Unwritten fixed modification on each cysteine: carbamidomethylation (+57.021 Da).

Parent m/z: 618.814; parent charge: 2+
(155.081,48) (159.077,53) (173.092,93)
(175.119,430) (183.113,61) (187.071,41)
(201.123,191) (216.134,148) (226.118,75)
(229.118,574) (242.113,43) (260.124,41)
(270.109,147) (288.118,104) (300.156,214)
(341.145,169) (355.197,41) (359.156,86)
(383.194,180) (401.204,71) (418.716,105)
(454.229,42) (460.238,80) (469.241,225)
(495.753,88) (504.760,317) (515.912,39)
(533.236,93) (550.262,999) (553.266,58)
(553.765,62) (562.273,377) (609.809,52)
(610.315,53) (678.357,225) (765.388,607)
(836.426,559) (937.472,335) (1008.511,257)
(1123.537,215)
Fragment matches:
155.081 → int(AT-H2O)
159.077 → int(AS)
173.092 → int(AT)
175.119 → y1
187.071 → int(DA)
201.123 → a2
216.134 → int(SK)
229.118 → b2
242.113 → int(TAS-H2O)
260.124 → int(TAS)
270.109 → int(DAT-H2O)
288.118 → int(DAT)
300.156 → b3
359.156 → int(DATA)
383.194 → y6++
401.204 → b4
418.716 → y7++
454.229 → b5-H2O
460.238 → y8-H2O++
469.241 → y8++
495.753 → y9-H2O++
504.760 → y9++
533.236 → y4-NH3
550.262 → y4
553.266 → y10-H2O++
553.765 → y10-H2O++ isotope
562.273 → y10++
609.809 → precursor-H2O++
610.315 → precursor-H2O++ isotope
678.357 → y5
765.388 → y6
836.426 → y7
937.472 → y8
1008.511 → y9
1123.537 → y10
Candidates: {"IDATASKPYDR": 0.99}
Mods: none | Elemental formula: C53H85N15O19 | Monoisotopic mass: 1235.6146 Da | Matched intensity: 95% | Backbone bonds with an ion: 8 of 10 | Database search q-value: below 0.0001 | Source protein: Multidrug efflux outer membrane protein OprN (oprN, Q9I0Y7) | Position in protein: 42-52 | Species: Pseudomonas aeruginosa | Neutral mass: 1235.613 Da | Residues the ladder does not order: P8-D10

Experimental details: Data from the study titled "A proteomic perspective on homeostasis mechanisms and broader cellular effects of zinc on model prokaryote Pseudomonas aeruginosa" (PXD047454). The specimen is from Pseudomonas aeruginosa PAO1. The sample: material: cells; medium: M9 minimal medium; time: 16 h (mid-log phase). Digest: trypsin. MS instrument: Q Exactive.